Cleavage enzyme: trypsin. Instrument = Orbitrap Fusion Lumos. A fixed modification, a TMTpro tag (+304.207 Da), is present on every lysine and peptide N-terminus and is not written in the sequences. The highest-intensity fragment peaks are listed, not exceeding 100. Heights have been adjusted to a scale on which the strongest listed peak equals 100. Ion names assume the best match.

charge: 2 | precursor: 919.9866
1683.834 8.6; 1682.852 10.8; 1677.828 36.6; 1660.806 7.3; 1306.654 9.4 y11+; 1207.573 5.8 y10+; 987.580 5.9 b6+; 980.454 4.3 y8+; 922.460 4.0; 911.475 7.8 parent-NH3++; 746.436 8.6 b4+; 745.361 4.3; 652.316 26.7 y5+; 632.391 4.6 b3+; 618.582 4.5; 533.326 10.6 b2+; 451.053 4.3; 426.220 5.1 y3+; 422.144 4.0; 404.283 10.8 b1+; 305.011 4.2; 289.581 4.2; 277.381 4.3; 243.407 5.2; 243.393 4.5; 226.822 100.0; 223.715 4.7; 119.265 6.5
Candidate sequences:
* VEVNLQAEPEHNR, secure, 99%
PTMs: only the fixed ones | Molecular formula: C72[13C]7H128N22[15N]2O26 | Calculated monoisotopic mass: 1837.9607 Da | Mass error: -1.1 ppm | Matched intensity: 31% | Bond coverage: 8 of 12 | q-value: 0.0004 | Stretches of unproven order: A7-E8, P9-E10, H11-R13